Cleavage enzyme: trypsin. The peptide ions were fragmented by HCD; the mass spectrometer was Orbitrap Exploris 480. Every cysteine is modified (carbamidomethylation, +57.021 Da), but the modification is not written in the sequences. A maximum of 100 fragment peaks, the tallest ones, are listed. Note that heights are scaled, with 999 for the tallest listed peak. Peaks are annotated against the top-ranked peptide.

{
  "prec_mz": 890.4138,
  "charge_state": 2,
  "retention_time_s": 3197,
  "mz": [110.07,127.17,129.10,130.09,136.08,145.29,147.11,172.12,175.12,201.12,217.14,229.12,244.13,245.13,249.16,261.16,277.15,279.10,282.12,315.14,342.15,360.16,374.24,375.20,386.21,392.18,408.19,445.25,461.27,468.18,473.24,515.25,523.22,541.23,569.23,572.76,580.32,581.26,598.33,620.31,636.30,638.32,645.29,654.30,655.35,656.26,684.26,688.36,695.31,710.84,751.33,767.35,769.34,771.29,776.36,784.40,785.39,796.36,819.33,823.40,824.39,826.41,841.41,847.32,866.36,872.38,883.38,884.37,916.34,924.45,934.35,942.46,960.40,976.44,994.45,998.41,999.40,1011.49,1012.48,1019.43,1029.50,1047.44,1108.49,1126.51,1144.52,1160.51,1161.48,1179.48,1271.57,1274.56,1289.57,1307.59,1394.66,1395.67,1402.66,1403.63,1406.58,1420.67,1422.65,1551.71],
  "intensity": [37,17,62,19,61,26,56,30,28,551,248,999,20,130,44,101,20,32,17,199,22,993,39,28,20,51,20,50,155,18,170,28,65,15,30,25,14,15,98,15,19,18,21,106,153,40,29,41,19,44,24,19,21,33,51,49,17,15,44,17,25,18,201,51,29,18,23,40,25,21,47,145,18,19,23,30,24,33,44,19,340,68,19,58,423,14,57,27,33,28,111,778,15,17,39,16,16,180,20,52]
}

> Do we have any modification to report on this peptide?
The answer is no.

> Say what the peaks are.
147.11 y_1 +K
261.16 y_2 +N
374.24 y_3 +L
461.27 y_4 +S
598.33 y_5 +H
655.35 y_6 +G
784.40 y_7 +E
841.41 y_8 +G
942.46 y_9 +T
1029.50 y_10 +S
515.25 y_10^2+
1144.52 y_11 +D
572.76 y_11^2+
1307.59 y_12 +Y
654.30 y_12^2+
1420.67 y_13 +I
710.84 y_13^2+
1551.71 y_14 +M
776.36 y_14^2+
229.12 b_2 +DI
360.16 b_3 +M
473.24 b_4 +I
751.33 b_6 +YD
1406.58 b_13
129.10 y_1-18
130.09 y_1-17
244.13 y_2-17
580.32 y_5-18
638.32 y_6-17
823.40 y_8-18
824.39 y_8-17
924.45 y_9-18
1011.49 y_10-18
1012.48 y_10-17
1126.51 y_11-18
1289.57 y_12-18
645.29 y_12-18^2+
1402.66 y_13-18
1403.63 y_13-17
767.35 y_14-18^2+
342.15 b_3-18
201.12 a_2
445.25 a_4
217.14 int IM-28
245.13 int IM
249.16 int IY-28
277.15 int IY
279.10 int YD
282.12 int GHS
392.18 int IYD
408.19 int MIY
523.22 int MIYD
110.07 imm H
136.08 imm Y

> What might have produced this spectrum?
- DIMIYDSTGEGHSLNK [firm]

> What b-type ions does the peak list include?
b2, b3, b4, b6 and b13.